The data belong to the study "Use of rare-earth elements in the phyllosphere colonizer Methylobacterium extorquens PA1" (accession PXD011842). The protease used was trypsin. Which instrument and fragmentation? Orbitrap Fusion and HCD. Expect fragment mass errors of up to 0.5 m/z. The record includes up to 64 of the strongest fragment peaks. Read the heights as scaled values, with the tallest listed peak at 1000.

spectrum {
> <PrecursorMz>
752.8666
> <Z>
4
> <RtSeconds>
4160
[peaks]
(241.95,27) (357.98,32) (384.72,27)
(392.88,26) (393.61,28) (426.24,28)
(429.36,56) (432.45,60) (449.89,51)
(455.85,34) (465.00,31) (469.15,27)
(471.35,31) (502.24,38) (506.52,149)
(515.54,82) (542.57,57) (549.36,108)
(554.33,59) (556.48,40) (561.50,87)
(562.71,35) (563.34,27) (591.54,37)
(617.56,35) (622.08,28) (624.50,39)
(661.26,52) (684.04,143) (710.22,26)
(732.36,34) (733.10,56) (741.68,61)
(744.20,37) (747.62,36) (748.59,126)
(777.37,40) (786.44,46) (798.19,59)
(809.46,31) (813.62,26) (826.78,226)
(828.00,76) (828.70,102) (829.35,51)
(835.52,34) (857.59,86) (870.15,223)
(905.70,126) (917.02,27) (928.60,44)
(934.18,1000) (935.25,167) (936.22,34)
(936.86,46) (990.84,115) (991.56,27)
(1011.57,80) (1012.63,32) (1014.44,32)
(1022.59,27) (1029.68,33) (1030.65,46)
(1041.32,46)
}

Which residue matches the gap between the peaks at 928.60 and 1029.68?
gap=101.08; residue=threonine (T); residue mass=101.05

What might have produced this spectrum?
IREATSAGAATIGASGLDEDMEAIRSEMR (confidence 99%)

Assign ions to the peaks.
515.54 → b11²⁺
554.33 → b5-NH3
684.04 → y11²⁺
748.59 → prec-H2O⁴⁺
786.44 → b8
826.78 → y14²⁺
857.59 → b9
870.15 → y15²⁺
905.70 → y16²⁺
928.60 → b10
934.18 → y17²⁺
990.84 → y18²⁺
991.56 → y8
1011.57 → b11-H2O
1012.63 → b11-H2O+i
1029.68 → b11

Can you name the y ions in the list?
y8, y11, y14, y15, y16, y17 and y18.

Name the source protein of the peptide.
Isobutyryl-CoA dehydrogenase (ibd2, Q8RM51), residues 161 to 189; number of other genes with the same peptide: 2.

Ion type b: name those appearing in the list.
b8, b9, b10 and b11.